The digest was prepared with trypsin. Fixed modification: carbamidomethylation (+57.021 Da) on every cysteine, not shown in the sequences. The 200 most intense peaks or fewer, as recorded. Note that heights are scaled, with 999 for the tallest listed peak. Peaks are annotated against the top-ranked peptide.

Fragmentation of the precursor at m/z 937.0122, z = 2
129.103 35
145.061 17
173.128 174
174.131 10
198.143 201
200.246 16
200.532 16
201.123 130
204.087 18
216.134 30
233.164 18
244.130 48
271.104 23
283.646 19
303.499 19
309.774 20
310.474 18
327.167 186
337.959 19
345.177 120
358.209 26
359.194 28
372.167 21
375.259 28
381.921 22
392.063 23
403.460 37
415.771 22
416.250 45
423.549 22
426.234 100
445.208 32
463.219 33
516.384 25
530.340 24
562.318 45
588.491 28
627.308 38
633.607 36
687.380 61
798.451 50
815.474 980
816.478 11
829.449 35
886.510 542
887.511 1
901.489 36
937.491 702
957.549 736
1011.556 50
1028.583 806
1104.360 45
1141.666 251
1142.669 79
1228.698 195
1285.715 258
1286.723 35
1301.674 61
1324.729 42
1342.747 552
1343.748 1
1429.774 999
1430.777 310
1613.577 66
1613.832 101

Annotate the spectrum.
ion	m/z
y5	530.34
y8	815.47
y9	886.51
y10	957.55
y11	1028.58
y12	1141.67
y13	1228.70
y14	1285.72
y15	1342.75
y16	1429.77
b2	201.12
b4	345.18
y1-H2O	129.10
y8-NH3	798.45
y11-NH3	1011.56
y15-H2O	1324.73
b4-H2O	327.17
b5-H2O	426.23
b8-H2O	627.31
a2	173.13
SG internal	145.06
VSG internal	244.13
a2+i	174.13
y8+i	816.48
y9+i	887.51
y12+i	1142.67
y14+i	1286.72
y15+i	1343.75
y16+i	1430.78

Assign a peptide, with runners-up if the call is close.
TVSGVSGGSLAAAPSTAGVRK [near certain]

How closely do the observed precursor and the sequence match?
The calculated m/z comes out at 937.0105, for an error of +1.8 ppm.